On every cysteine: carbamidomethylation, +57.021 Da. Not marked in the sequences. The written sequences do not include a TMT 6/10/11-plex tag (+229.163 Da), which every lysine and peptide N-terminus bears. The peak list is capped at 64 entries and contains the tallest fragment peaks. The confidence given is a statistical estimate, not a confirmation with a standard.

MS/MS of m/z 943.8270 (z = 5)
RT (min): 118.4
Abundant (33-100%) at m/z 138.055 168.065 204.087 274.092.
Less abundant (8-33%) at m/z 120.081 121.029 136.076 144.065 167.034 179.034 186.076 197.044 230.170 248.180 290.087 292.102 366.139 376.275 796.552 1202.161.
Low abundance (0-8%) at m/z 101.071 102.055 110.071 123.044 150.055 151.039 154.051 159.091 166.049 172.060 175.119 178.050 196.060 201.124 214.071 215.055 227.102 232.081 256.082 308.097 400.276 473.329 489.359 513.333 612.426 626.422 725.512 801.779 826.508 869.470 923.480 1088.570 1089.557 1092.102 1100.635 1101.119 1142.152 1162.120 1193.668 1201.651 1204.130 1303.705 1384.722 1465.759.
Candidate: GLGFNLTELAEAEIHK with an N-glycan of about 2515 Da, composition not settled, 90%
Fragment assignments: 102.055 = imm E; 110.071 = imm H; 120.081 = imm F; 138.055 = HexNAc fragment oxonium; 144.065 = HexNAc fragment oxonium; 168.065 = HexNAc-2H2O oxonium; 186.076 = HexNAc-H2O oxonium; 204.087 = HexNAc oxonium; 230.170 = intact tag; 366.139 = HexHexNAc oxonium; 376.275 = y1+; 400.276 = b2+; 513.333 = y2+; 626.422 = y3+; 801.779 = Y1+++; 826.508 = y5+; 869.470 = Y2+++; 923.480 = Y3+++; 1100.635 = Y0++; 1202.161 = Y1++; 1303.705 = Y2++; 1384.722 = Y3++; 1465.759 = Y4++

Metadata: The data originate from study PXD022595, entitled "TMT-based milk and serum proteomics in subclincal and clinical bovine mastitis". Organism: Bos taurus. Naturally occurring bovine mastitis was studied by quantifying milk and serum proteome changes in healthy cows, cows with subclinical mastitis and cows with clinical mastitis. Samples from individual cows were TMT sixplex labelled together with a pooled internal standard and analysed by shotgun LC-MS/MS; these runs are the serum sets. Sample conditions: material: serum. Digestion was done with trypsin. The measurements were made on Q Exactive.